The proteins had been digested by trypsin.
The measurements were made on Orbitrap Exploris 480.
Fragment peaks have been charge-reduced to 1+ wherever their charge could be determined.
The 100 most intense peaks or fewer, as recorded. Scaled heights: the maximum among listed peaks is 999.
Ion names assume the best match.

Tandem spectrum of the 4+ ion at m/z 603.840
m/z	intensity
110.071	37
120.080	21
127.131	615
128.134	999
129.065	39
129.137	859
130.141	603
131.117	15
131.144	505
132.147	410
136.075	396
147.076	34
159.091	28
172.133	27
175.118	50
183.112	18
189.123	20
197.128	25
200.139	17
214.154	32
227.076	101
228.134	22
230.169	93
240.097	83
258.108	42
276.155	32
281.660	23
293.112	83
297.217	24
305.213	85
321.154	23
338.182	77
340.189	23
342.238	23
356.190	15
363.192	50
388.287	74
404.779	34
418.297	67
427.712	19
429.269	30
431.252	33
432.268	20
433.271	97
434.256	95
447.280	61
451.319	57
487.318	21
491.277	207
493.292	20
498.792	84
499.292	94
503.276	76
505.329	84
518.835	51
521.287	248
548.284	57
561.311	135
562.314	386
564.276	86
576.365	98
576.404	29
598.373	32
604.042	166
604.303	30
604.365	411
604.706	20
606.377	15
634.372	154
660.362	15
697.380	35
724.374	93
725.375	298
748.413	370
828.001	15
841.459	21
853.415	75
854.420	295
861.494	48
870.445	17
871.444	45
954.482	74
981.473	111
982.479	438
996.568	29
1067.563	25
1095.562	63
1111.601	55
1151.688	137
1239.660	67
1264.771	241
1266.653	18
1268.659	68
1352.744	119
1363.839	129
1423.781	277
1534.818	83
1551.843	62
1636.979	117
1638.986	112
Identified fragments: [(175.12, "y1"), (338.18, "y2"), (564.28, "y4"), (996.57, "y5"), (498.79, "y5^2+"), (1111.60, "y6"), (1239.66, "y7"), (1352.74, "y8"), (1423.78, "y9"), (1551.84, "y10"), (660.36, "y14^3+"), (434.26, "b1"), (521.29, "b2"), (634.37, "b3"), (748.41, "b4"), (861.49, "b5"), (321.15, "y2-NH3"), (1534.82, "y10-NH3"), (503.28, "b2-H2O"), (493.29, "a2"), (606.38, "a3"), (356.19, "NLQ internal"), (136.08, "immonium Y"), (305.21, "whole tag"), (127.13, "reporter ion"), (128.13, "reporter ion"), (129.14, "reporter ion"), (130.14, "reporter ion"), (131.14, "reporter ion"), (132.15, "reporter ion"), (499.29, "y5^2+ M+1")]
Putative peptide: (tmtpro)-ESLNLQALQDK(tmtpro)PEYR
P(correct): 99%
Elemental formula: C94[13C]14H176N24[15N]4O33
Calculated monoisotopic mass: 2411.3306 Da
Intensity explained: 54%
Bond coverage: 13 of 14
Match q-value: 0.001
Precursor neutral mass: 2411.331 Da